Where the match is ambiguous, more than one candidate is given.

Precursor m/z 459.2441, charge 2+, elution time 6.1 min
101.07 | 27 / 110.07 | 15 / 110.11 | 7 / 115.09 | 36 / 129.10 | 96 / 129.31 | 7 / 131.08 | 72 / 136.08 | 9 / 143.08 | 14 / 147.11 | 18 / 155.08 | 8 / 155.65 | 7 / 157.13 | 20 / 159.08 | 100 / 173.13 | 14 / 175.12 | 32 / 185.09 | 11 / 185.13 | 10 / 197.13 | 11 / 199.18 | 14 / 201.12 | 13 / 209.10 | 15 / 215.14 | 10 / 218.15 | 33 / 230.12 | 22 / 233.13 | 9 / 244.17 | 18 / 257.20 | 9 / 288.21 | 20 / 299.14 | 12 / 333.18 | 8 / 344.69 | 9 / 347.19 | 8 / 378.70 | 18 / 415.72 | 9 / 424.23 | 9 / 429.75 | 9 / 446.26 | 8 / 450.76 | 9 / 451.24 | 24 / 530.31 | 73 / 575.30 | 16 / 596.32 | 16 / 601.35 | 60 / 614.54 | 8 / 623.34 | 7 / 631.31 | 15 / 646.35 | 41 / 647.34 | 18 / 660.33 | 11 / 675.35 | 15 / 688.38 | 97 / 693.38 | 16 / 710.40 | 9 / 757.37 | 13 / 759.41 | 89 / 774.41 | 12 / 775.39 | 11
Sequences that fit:
1. SAASAGQGLR 99%
Modifications: none | Elemental formula: C36H64N14O14 | Precursor error: +1.1 ppm | Explained intensity: 50% | Bonds covered: 6 of 9 | From protein: ComEC/Rec2-related protein (DEACI_0013, A0A8S0WV48) | Position in protein: 115-124
Ions assigned: y1 (175.12) | y2 (288.21) | y5 (530.31) | y6 (601.35) | y7 (688.38) | y7^2 (344.69) | y8 (759.41) | b2 (159.08) | b3 (230.12) | b4-18 (299.14) | a2 (131.08) | int. AA-28 (115.09) | int. AA (143.08) | imm Q (101.07)

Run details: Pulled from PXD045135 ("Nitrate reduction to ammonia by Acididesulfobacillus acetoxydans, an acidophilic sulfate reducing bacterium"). Species of origin: Acididesulfobacillus acetoxydans. Conditions of this sample: strain: DSM 29876; material: cells; medium: anoxic basal medium with glycerol and yeast extract; time: mid-exponential phase; treatment: sulfate as electron acceptor (20 mM sulfate). Proteins were cut into peptides with trypsin. Note that the data were acquired on Orbitrap Exploris 480 with HCD fragmentation.